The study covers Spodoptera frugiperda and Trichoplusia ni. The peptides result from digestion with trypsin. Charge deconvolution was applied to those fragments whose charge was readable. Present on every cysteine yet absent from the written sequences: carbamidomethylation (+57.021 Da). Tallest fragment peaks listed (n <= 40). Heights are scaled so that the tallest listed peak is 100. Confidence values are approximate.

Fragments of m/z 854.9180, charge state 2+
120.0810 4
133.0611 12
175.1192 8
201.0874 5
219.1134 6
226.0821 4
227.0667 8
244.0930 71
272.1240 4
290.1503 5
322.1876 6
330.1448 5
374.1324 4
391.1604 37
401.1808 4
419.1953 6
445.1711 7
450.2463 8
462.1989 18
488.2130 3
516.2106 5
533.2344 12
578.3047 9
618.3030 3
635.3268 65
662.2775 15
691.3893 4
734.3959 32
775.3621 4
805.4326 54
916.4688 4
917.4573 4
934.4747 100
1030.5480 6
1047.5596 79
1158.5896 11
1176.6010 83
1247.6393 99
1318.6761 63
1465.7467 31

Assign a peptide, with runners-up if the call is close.
  DQFAAEIEAVGQQFR, 99%

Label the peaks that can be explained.
y8 = 934.4747, y11 = 1247.6393, y10 = 1176.6010, y9 = 1047.5596, b2 = 244.0930, y5 = 635.3268, y12 = 1318.6761, y7 = 805.4326, b3 = 391.1604, y6 = 734.3959, y13 = 1465.7467, b4 = 462.1989, b6 = 662.2775, b5 = 533.2344, y10-H2O = 1158.5896, y4 = 578.3047, b2-NH3 = 227.0667, y1 = 175.1192, y3 = 450.2463, b4-NH3 = 445.1711, y2 = 322.1876, int FA = 219.1134, int FAAE = 419.1953, b5-NH3 = 516.2106, int FAA = 290.1503, int AE = 201.0874, b2-H2O = 226.0821, imm. F = 120.0810, b7 = 775.3621, int AAE = 272.1240, y8-H2O = 916.4688, b3-NH3 = 374.1324, y5-NH3 = 618.3030

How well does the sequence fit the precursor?
We calculate m/z 854.9181, so the error is -0.1 ppm.